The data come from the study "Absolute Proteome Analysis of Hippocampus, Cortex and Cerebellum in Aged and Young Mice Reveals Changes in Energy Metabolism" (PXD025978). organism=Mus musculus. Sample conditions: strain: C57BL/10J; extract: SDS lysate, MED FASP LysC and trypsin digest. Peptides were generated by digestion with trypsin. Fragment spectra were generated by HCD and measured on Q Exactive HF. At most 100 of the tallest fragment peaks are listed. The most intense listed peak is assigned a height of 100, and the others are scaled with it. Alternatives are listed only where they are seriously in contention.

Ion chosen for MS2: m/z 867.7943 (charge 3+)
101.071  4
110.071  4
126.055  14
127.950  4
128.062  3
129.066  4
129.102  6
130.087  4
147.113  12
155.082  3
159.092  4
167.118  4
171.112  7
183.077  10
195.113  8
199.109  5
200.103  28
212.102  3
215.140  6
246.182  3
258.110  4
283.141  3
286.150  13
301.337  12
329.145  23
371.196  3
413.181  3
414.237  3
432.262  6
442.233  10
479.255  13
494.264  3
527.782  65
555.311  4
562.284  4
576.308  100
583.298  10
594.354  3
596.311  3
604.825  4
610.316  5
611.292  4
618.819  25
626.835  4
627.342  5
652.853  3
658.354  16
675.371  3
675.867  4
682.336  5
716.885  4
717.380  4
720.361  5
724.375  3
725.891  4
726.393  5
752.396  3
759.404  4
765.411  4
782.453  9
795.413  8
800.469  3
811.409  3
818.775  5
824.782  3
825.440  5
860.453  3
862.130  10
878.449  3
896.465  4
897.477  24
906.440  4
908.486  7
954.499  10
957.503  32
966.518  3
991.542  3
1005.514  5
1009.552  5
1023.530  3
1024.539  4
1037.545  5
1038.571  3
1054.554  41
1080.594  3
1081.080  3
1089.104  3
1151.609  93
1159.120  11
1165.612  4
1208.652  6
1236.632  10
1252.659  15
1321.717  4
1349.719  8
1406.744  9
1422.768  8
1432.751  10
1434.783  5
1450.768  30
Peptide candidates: {"AQEILARDGPNALTPPPTTPEWVK": "99%"}
Mods: none; Elemental formula: C117H185N31O36; Calculated monoisotopic mass: 2600.3599 Da; Protein match: Sodium/potassium-transporting ATPase subunit alpha-3 (Atp1a3, Q6PIC6); Observed mass: 2600.361 Da
Fragment ions: 101.07: imm Q | 129.10: y1-H2O | 130.09: y1-NH3 | 147.11: y1 | 155.08: GP internal | 159.09: imm W | 167.12: PP-CO internal | 171.11: TP-CO internal | 183.08: b2-NH3 | 195.11: PP internal | 199.11: TP internal | 200.10: b2 | 212.10: PN internal | 215.14: LT internal | 246.18: y2 | 258.11: QE internal | 283.14: PNA internal | 329.15: b3 | 371.20: y6-H2O^2+ | 413.18: PEW internal | 414.24: a4 | 432.26: y3 | 442.23: b4 | 479.26: y8^2+ | 494.26: PPPTT internal | 527.78: y9^2+ | 555.31: b5 | 576.31: y10^2+ | 583.30: b11^2+ | 610.32: b12-NH3^2+ | 618.82: b12^2+ | 626.84: y11^2+ | 627.34: y11^2+ iso1 | 658.35: y5 | 675.37: b13^2+ | 675.87: b13^2+ iso1 | 716.89: b14-H2O^2+ | 717.38: b14-NH3^2+ | 725.89: b14^2+ | 726.39: b14^2+ iso1 | 759.40: y6 | 782.45: b7 | 860.45: y7 | 862.13: precursor-NH3^3+ | 897.48: b8 | 954.50: b9 | 957.50: y8 | 1054.55: y9 | 1151.61: y10 | 1165.61: b11 | 1236.63: b12 | 1252.66: y11 | 1321.72: a13 | 1349.72: b13 | 1422.77: a14 | 1432.75: b14-H2O | 1450.77: b14